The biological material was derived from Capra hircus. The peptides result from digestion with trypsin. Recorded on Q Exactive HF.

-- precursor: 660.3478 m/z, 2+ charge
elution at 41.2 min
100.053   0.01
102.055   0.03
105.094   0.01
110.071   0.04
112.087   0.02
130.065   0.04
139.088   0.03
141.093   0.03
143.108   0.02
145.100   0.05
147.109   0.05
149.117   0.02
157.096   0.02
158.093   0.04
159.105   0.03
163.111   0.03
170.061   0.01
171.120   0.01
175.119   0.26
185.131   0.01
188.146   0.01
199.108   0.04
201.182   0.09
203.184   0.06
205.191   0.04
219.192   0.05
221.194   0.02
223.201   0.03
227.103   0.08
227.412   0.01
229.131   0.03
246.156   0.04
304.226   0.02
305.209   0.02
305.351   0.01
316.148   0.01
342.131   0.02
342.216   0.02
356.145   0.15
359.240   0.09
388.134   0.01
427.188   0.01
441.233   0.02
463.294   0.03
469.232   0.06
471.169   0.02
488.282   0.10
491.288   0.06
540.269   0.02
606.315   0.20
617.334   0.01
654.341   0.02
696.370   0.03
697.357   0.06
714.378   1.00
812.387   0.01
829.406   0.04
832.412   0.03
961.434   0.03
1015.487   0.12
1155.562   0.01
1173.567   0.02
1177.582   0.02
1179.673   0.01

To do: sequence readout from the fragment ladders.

Precursor (2+) at m/z 660.3478: neutral mass 1318.681 Da.

y ladder, read from the C-terminal end, beginning with water plus a proton (19.018):
y1 175.119: +156.101 = R
y2 246.156: +71.037 = A
y3 359.240: +113.084 = L/I
y4 488.282: +129.042 = E
y6 714.378: +226.096 = a gap (could be E + P, in either order)
y7 829.406: +115.028 = D
From: last y ion; to: whole peptide (MH+); difference: 490.28 = W with the terminal +304.21

b ladder (N-terminus first), start = proton (1.007):
b1 491.288: +490.281 = W with the terminal +304.21
b2 606.315: +115.027 = D
b4 832.412: +226.097 = a gap (could be E + P, in either order)

These singly charged ions give only part of the sequence: (itraq8)-WD[226.097]ELAR. Read L as L or I.

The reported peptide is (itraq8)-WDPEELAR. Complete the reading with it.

226.097: PE, 226.095 by calculation
Total: 1318.682 Da calculated, 1318.681 Da from the precursor.

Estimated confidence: 0.99
Ions assigned: 714.378 [y6], 175.119 [y1], 606.315 [b2], 356.145 [int(PEE)], 488.282 [y4], 359.240 [y3], 227.103 [int(PE)], 491.288 [b1], 697.357 [y6-NH3], 469.232 [int(PEEL)], 829.406 [y7], 199.108 [int(PE-CO)], 246.156 [y2], 158.093 [y1-NH3], 832.412 [b4], 696.370 [y6-H2O], 102.055 [E immonium], 463.294 [a1], 229.131 [y2-NH3], 471.169 [int(DPEE)], 540.269 [int(PEELA)], 112.087 [R-NH3 immonium], 342.131 [int(DPE)], 342.216 [y3-NH3]